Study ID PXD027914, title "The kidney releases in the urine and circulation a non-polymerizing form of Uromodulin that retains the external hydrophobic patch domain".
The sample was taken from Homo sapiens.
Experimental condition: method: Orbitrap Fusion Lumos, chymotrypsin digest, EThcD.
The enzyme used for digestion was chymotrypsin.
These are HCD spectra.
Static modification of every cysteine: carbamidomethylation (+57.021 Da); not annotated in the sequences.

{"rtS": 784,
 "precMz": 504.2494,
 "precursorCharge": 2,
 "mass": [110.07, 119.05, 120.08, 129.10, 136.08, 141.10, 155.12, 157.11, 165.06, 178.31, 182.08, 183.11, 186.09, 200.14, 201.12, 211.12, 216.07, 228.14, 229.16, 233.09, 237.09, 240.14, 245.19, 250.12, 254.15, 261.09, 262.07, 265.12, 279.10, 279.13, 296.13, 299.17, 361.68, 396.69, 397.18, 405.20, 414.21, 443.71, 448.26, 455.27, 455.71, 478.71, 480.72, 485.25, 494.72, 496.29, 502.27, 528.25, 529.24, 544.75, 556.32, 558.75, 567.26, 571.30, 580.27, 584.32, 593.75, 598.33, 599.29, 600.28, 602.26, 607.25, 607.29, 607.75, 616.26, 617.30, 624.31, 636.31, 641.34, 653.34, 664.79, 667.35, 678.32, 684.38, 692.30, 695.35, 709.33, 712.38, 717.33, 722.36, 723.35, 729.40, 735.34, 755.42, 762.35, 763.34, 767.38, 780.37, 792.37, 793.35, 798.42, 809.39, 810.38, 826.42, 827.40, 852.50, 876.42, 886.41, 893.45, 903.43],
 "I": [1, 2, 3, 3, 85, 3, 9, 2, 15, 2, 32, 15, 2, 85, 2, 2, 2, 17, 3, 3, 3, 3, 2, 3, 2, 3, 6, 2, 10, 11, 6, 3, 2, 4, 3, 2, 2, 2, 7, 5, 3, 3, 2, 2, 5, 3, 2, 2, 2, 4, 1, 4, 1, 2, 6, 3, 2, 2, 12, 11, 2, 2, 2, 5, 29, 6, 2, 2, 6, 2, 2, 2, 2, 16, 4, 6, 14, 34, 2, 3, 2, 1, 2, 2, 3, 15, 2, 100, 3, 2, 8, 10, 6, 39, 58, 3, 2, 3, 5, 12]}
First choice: NLAREGANY
Match confidence: 99%
Competing matches: -
PTMs: none; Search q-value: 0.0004; Protein: Beta-1,4-glucuronyltransferase 1 (B4GAT1, O43505); Taxon: Homo sapiens; Cleavage: one end was not made by the enzyme
Peak identities: 182.08 (y1), 296.13 (y2), 709.33 (y6), 780.37 (y7), 893.45 (y8), 228.14 (b2), 299.17 (b3), 455.27 (b4), 584.32 (b5), 641.34 (b6), 712.38 (b7), 826.42 (b8), 279.10 (y2-17), 692.30 (y6-17), 762.35 (y7-18), 763.34 (y7-17), 876.42 (y8-17), 624.31 (b6-17), 695.35 (b7-17), 809.39 (b8-17), 405.20 (b8-17^2), 200.14 (a2), 556.32 (a5), 684.38 (a7), 798.42 (a8), 186.09 (internal AN), 414.21 (internal AREG), 136.08 (Y immonium)